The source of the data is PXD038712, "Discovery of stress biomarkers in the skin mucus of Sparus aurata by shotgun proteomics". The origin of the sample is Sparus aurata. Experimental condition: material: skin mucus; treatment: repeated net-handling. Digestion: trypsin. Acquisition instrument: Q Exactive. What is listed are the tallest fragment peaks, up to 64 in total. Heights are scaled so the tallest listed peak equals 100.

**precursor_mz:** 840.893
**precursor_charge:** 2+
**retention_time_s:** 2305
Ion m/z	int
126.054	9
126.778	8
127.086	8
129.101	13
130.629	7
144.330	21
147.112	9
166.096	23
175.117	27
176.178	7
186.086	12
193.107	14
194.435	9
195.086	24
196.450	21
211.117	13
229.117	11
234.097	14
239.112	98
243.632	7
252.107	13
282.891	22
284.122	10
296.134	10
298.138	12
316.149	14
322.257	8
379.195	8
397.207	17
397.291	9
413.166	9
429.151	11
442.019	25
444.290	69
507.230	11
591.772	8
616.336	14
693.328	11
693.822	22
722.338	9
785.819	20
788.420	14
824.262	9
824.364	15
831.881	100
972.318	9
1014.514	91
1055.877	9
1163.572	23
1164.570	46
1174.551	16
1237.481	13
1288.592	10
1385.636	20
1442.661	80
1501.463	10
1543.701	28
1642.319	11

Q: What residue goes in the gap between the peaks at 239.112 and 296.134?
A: Subtraction gives 57.022, which matches the residue mass of glycine (G) (57.021).

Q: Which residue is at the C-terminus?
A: Arginine (R).

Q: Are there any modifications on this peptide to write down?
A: Yep: carbamidomethylation on C6.

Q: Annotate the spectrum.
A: y_1 at 175.117, y_4 at 444.290, y_6 at 616.336, y_8 at 788.420, y_10 at 1014.514, y_11 at 1174.551, y_12 at 1288.592, y_13 at 1385.636, y_13(2+) at 693.328, y_14 at 1442.661, y_15 at 1543.701, b_2 at 239.112, b_3 at 296.134, b_5 at 507.230, b_12 at 1237.481, a_2 at 211.117, parent-H2O(2+) at 831.881, internal GPNC[+57.0215] at 429.151

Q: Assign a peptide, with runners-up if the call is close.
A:
#1 HTGPNC[+57.0215]PETAGDGLVR 0.99

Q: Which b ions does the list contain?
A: b2, b3, b5 and b12.

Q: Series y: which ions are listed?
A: y1, y4, y6, y8, y10, y11, y12, y13, y14 and y15.